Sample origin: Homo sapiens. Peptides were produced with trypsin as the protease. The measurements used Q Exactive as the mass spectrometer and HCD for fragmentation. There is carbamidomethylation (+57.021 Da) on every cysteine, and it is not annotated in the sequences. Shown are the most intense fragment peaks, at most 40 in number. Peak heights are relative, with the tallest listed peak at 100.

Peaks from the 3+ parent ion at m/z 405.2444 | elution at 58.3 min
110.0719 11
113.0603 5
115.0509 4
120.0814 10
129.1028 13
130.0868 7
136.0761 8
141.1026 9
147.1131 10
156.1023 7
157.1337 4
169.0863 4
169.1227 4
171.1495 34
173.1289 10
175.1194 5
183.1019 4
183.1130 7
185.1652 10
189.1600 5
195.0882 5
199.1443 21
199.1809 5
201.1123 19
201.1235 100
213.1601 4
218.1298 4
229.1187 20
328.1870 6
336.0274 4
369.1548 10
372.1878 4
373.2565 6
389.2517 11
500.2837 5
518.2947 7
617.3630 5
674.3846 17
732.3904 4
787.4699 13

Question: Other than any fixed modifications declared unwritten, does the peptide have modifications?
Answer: Yes. Modification(s): a diglycine remnant of ubiquitin on K9.

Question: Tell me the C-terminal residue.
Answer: K (lysine).

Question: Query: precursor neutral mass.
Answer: 1212.711 Da = 3 × (m/z − 1.00728).

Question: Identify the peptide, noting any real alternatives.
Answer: DIVVLGVEK(+114.04)K
ID confidence: very strong
Alternatives: none in contention

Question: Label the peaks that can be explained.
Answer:
147.11  y1
389.25  y2
518.29  y3
617.36  y4
674.38  y5
787.47  y6
229.12  b2
328.19  b3
129.10  y1-H2O
130.09  y1-NH3
500.28  y3-H2O
201.12  a2
171.15  internal VV-CO
185.17  internal IV-CO
199.14  internal VV
213.16  internal IV
372.19  internal EK(+114.04)

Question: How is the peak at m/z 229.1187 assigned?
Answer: The peak at m/z 229.1187 is the ion b2, which here means the first 2 residues (DI), charge 1+.